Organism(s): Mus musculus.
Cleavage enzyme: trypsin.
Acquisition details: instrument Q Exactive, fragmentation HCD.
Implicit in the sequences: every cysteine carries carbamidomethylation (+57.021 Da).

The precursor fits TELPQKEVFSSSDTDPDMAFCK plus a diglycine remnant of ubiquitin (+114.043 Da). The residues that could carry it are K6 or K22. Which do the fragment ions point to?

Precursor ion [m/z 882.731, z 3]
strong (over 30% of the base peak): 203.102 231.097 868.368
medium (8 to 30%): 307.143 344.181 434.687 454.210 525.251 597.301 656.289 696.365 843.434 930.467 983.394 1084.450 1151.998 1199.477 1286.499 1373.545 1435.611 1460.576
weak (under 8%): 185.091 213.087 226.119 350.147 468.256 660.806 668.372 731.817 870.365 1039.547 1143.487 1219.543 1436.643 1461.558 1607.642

The site is K6, and the peptide is written TELPQK(gg)EVFSSSDTDPDMAFCK. The ions y2 at 307.143, y3 at 454.210 and y7 at 868.368 fit K6 and not K22.

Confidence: 0.99
What each peak is: 307.143: y2 +CK, 454.210: y3 +F, 525.251: y4 +A, 656.289: y5 +M, 868.368: y7 +PD, 434.687: y7(2+), 983.394: y8 +D, 1084.450: y9 +T, 1199.477: y10 +D, 1286.499: y11 +S, 1373.545: y12 +S, 1460.576: y13 +S, 1607.642: y14 +F, 1151.998: y19(2+), 231.097: b2 +TE, 344.181: b3 +L, 1039.547: b8, 1143.487: y19-17(2+), 213.087: b2-18, 203.102: a2, 226.119: int. PQ, 468.256: int. PQK(gg), 597.301: int. PQK(gg)E, 696.365: int. PQK(gg)EV, 843.434: int. PQK(gg)EVF